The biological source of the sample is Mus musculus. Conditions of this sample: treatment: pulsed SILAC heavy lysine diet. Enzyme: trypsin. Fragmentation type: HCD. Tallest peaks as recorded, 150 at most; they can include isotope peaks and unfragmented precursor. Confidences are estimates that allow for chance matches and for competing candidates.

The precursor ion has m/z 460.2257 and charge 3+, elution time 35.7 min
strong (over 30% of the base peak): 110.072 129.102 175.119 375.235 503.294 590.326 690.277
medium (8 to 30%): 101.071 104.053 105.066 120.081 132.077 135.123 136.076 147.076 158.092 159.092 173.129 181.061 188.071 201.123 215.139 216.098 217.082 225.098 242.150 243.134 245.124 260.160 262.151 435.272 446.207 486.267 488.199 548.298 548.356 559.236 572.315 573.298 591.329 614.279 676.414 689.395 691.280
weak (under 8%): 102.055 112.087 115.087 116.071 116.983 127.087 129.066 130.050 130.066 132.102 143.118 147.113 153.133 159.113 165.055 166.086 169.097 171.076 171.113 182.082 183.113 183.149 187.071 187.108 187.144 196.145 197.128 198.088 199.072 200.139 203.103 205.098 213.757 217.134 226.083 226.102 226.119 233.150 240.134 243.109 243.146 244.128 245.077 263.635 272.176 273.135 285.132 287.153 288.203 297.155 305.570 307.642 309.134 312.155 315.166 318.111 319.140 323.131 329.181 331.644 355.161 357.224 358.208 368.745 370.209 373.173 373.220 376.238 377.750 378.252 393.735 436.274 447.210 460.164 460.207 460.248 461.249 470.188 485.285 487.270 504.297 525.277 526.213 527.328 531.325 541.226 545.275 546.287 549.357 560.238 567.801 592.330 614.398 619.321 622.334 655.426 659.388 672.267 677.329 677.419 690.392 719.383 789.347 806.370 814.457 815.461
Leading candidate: DEKDAMVSQLSR (confidence 99%)
Chemical formula: C55H95N17O22S
Theoretical neutral mass: 1377.6558 Da
Error: -0.4 ppm
Matched intensity: 53%
Bond coverage: 10 of 11
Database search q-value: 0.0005
From protein: Myosin-4 (Myh4, Q5SX39)
Species: Mus musculus
Measured neutral mass: 1377.655 Da
Cleavage: one end was not made by the enzyme
Residues whose order the peaks leave open: D1-E2
Peak assignments:
175.119 → y1+
262.151 → y2+
375.235 → y3+
503.294 → y4+
590.326 → y5+
689.395 → y6+
567.801 → y10++
245.077 → b2+
373.173 → b3+
488.199 → b4+
559.236 → b5+
690.277 → b6+
789.347 → b7+
158.092 → y1-NH3+
245.124 → y2-NH3+
357.224 → y3-H2O+
358.208 → y3-NH3+
485.285 → y4-H2O+
486.267 → y4-NH3+
243.146 → y4-H2O++
572.315 → y5-H2O+
573.298 → y5-NH3+
287.153 → y5-NH3++
355.161 → b3-H2O+
470.188 → b4-H2O+
541.226 → b5-H2O+
672.267 → b6-H2O+
217.082 → a2+
460.207 → a4+
159.113 → internal VS-CO
169.097 → internal VS-H2O
173.129 → internal LS-CO
183.113 → internal LS-H2O
187.071 → internal DA
187.108 → internal VS
198.088 → internal SQ-H2O
201.123 → internal LS
216.098 → internal SQ
242.150 → internal QL
244.128 → internal KD
315.166 → internal KDA
318.111 → internal DAM
329.181 → internal SQL
446.207 → internal KDAM
101.071 → imm Q
102.055 → imm E
104.053 → imm M
112.087 → imm R-NH3
376.238 → y3+ isotope
447.210 → internal KDAM isotope
487.270 → y4-NH3+ isotope
504.297 → y4+ isotope
560.238 → b5+ isotope
591.329 → y5+ isotope
592.330 → y5+ 2nd isotope
690.392 → y6+ isotope
691.280 → b6+ isotope